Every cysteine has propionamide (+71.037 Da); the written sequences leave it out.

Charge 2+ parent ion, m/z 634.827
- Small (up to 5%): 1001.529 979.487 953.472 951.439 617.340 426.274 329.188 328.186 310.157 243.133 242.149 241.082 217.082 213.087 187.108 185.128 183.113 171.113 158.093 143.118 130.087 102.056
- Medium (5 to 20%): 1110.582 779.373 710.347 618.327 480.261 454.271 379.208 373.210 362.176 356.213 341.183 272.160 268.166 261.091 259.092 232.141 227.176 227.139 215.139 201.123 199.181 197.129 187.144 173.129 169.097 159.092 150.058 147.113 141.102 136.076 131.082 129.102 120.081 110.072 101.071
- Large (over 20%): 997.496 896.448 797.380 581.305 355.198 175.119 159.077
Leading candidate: SALTVSETTFGR - very strong
Modifications: none; Formula: C54H89N15O20; Theoretical neutral mass: 1267.6408 Da; Matched intensity: 70%; Cleavages seen: 10 of 11; Precursor neutral mass: 1267.639 Da; Order not shown by the fragments: S1-A2
Peak identities:
  797.380 y7
  997.496 y9
  896.448 y8
  355.198 b4-H2O
  159.077 b2
  581.305 y5
  175.119 y1
  120.081 Imm-F
  272.160 b3
  131.082 a2
  215.139 internal-LT
  173.129 internal-TV-CO
  710.347 y6
  373.210 b4
  197.129 internal-LT-H2O
  169.097 internal-VS-H2O
  201.123 internal-TV
  480.261 y4
  187.144 internal-LT-CO
  1110.582 y10
  779.373 y7-H2O
  454.271 b5-H2O
  379.208 y3
  232.141 y2
  158.093 y1-NH3
  979.487 y9-H2O
  187.108 internal-VS
  102.056 Imm-E
  183.113 internal-TV-H2O
  217.082 internal-SE
  185.128 internal-AL

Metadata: The proteins were cleaved with trypsin. Data were collected on Q Exactive.